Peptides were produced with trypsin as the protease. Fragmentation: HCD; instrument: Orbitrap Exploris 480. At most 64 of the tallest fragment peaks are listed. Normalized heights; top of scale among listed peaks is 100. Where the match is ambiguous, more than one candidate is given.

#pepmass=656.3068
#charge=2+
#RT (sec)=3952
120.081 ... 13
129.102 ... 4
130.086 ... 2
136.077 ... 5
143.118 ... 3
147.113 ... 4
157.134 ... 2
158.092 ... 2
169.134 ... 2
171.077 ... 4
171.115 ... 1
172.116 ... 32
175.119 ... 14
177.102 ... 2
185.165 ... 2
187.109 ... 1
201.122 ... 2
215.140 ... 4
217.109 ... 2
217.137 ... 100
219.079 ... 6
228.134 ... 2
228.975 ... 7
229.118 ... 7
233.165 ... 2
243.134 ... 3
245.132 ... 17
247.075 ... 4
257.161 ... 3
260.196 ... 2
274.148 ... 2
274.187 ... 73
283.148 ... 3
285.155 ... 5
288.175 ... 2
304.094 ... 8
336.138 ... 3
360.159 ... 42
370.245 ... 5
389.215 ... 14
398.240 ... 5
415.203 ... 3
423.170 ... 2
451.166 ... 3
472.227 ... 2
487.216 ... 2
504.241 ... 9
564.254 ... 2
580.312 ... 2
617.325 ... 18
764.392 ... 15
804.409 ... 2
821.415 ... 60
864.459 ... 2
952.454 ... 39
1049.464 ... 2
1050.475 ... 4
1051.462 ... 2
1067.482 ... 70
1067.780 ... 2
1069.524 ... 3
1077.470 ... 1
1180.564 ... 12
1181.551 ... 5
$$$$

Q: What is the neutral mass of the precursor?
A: 1310.599 Da = 2 × (m/z − 1.00728).

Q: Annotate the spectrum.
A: 175.119 -> y1 +R | 274.187 -> y2 +V | 389.215 -> y3 +D | 504.241 -> y4 +D | 617.325 -> y5 +I | 764.392 -> y6 +F | 821.415 -> y7 +G | 952.454 -> y8 +M | 1067.482 -> y9 +D | 1180.564 -> y10 +L | 245.132 -> b2 +ML | 360.159 -> b3 +D | 158.092 -> y1-NH3 | 257.161 -> y2-NH3 | 487.216 -> y4-NH3 | 1049.464 -> y9-H2O | 217.137 -> a2 | 201.122 -> internal LD-CO | 219.079 -> internal DM-CO | 229.118 -> internal LD | 247.075 -> internal DM | 304.094 -> internal DMG | 336.138 -> internal MGF | 451.166 -> internal DMGF | 120.081 -> imm(F)

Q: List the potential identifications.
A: MLDMGFIDDVR - 99%

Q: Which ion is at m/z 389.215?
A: The peak at m/z 389.215 is the ion y3, which here means the last 3 residues (DVR), charge 1+.